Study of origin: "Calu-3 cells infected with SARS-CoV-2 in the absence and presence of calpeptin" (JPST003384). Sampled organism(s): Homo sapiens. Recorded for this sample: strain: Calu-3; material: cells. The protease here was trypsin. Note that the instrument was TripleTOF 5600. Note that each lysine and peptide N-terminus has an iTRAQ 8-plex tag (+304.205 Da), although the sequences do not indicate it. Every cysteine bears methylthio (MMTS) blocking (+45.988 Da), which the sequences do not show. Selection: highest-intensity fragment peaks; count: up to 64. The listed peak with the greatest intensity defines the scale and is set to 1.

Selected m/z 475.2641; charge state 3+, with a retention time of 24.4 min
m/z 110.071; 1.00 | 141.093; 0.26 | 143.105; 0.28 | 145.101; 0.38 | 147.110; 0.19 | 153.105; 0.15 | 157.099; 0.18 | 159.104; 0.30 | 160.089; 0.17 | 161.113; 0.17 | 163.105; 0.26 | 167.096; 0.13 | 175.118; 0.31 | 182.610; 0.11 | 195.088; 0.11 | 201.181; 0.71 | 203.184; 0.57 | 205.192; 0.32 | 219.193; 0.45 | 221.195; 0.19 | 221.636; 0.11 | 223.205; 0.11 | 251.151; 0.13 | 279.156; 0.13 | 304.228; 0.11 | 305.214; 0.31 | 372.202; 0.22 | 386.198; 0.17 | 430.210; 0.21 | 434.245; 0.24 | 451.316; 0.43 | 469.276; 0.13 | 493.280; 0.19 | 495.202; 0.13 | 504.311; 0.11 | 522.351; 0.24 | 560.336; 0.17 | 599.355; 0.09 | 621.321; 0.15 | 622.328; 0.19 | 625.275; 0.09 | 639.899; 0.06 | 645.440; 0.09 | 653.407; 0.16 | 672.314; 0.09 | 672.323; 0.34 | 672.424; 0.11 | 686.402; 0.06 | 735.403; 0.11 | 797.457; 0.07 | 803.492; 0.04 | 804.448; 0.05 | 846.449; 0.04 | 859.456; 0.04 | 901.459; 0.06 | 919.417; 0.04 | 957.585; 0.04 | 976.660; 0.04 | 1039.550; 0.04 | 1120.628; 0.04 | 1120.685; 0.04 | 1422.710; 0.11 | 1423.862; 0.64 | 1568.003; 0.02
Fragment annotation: 110.071: imm. H | 451.316: y1 | 672.323: b3 | 434.245: y5++ | 522.351: y2 | 386.198: b4++ | 653.407: y3 | 279.156: b2++ | 221.636: b1++
Candidate: HDDVMAK - 99%
Modified residues: only the fixed ones; Calculated monoisotopic mass: 1422.7751 Da; Error: -3.2 ppm; Matched intensity: 23%; Bonds covered: 6 of 6; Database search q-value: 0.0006; Source protein: 26S proteasome non-ATPase regulatory subunit 1 (PSMD1, Q99460); Residues: 721-727; Observed mass: 1422.770 Da